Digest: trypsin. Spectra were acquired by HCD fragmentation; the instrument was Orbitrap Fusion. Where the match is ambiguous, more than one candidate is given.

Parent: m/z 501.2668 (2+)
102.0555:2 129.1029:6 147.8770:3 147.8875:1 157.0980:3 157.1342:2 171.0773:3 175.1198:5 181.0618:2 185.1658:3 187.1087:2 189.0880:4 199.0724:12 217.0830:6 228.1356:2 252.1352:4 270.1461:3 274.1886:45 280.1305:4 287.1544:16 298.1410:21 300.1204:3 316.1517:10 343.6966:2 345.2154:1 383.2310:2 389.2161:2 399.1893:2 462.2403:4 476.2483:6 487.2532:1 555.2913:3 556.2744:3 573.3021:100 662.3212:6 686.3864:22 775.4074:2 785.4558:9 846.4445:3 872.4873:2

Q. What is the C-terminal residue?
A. Arginine (R)

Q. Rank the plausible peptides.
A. ESVLPSDVR (99%)

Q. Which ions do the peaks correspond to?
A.
y5	573.3021
y2	274.1886
y6	686.3864
b3-H2O	298.1410
y5(2+)	287.1544
b2-H2O	199.0724
b3	316.1517
y7	785.4558
b2	217.0830
y4	476.2483
y1	175.1198
a2	189.0880
y5-NH3	556.2744
int PSD	300.1204
y5-H2O	555.2913
y3	389.2161
y8	872.4873
a1	102.0555
int SV	187.1087
y6(2+)	343.6966
int PSDV	399.1893

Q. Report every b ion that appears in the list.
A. b2 and b3.

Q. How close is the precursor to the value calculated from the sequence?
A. Error in ppm: +0.1 (calculated m/z 501.2667).